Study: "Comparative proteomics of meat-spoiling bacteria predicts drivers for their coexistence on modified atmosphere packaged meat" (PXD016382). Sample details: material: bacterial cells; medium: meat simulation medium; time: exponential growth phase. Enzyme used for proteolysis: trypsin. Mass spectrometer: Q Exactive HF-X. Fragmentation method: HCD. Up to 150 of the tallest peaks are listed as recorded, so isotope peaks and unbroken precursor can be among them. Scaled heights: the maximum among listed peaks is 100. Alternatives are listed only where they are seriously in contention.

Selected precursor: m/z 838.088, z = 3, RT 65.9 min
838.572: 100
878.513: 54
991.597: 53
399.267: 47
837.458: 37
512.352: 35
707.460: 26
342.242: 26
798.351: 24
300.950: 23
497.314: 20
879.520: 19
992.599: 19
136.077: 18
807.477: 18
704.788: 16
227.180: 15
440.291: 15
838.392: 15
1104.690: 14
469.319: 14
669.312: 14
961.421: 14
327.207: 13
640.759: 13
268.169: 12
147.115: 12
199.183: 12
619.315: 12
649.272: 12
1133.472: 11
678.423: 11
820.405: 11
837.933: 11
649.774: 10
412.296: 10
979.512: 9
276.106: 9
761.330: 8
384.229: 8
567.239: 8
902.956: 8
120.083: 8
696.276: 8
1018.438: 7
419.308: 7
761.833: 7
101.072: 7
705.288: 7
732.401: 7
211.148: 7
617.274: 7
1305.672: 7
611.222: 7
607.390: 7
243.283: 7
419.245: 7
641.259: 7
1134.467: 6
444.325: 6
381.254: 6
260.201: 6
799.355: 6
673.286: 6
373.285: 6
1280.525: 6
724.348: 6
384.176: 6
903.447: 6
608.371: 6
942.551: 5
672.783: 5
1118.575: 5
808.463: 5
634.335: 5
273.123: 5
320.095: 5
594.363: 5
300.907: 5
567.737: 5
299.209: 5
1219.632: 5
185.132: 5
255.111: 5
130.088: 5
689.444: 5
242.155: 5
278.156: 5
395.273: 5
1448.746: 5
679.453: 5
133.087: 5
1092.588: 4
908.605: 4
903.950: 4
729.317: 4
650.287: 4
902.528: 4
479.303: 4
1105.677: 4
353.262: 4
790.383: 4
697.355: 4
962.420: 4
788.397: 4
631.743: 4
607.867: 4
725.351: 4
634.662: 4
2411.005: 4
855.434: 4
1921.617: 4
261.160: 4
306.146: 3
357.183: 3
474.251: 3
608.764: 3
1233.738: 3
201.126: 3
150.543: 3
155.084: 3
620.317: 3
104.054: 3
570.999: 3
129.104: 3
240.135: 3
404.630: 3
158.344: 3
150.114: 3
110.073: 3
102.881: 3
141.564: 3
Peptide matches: {"M[Oxidation]VHN[Deamidated]GIEYGDMQLIAESYALLK": "fairly confident, 85%", "MVH[Oxidation]N[Deamidated]GIEYGDMQLIAESYALLK": "doubtful, 10%"}
The fragments leave the site open.
Molecular formula: C111H174N26O36S2; Calculated mass: 2511.2025 Da; Explained intensity: 14%; Observed mass: 2511.242 Da
Peaks accounted for (top candidate): y1 at 147.12, y2 at 260.20, y3 at 373.29, y4 at 444.33, y5 at 607.39, b3 at 384.18, b6 at 669.31, b7 at 798.35, b8 at 961.42, b9 at 1018.44, b10 at 1133.47, b10++ at 567.24, y1-H2O at 129.10, y1-NH3 at 130.09, immonium Q at 101.07, immonium M at 104.05, immonium H at 110.07, immonium Y at 136.08, b10++ iso1 at 567.74, b7 iso1 at 799.36, b8 iso1 at 962.42, b10 iso1 at 1134.47